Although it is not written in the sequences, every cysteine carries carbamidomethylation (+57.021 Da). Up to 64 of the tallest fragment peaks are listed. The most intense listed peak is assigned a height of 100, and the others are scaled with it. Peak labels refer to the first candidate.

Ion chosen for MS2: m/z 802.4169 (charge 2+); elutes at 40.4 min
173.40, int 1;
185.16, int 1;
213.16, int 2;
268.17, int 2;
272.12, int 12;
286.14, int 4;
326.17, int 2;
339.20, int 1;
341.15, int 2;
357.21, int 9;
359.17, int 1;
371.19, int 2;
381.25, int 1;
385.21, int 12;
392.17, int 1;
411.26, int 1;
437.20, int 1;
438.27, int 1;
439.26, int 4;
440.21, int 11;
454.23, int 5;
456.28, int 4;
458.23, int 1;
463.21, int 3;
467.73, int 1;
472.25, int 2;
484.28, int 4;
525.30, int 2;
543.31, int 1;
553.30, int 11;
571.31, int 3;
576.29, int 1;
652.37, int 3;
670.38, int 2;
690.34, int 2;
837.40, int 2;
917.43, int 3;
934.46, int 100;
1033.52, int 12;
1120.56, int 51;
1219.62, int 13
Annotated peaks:
185.16 → internal LV-CO
213.16 → internal LV
272.12 → b3
286.14 → internal GDL
357.21 → a4
385.21 → b4
392.17 → y3
456.28 → a5
463.21 → y4
467.73 → y8^2
484.28 → b5
553.30 → b6-H2O
571.31 → b6
576.29 → y5
652.37 → b7-H2O
670.38 → b7
690.34 → y6
837.40 → y7
917.43 → y8-NH3
934.46 → y8
1033.52 → y9
1120.56 → y10
1219.62 → y11
Candidate sequences:
- VGDLVSVPFNIACGR | 0.99
Explained intensity: 86% | Backbone bonds with an ion: 10 of 14 | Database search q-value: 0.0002 | From protein: Glutathione-independent formaldehyde dehydrogenase (fdhA, A0A0D8FW21) | Species: Ferrimicrobium acidiphilum | Order not fixed by the main ion series: V1-D3, C13-R15

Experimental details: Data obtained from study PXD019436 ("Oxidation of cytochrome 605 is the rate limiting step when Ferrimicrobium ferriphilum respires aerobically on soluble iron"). Source species: Ferrimicrobium acidiphilum DSM 19497. Conditions of this sample: run type: fraction series; strain: DSM 19497; material: cells; fraction: basic reverse phase fraction 03. Peptides were generated by digestion with trypsin. Setup: Orbitrap Fusion, HCD.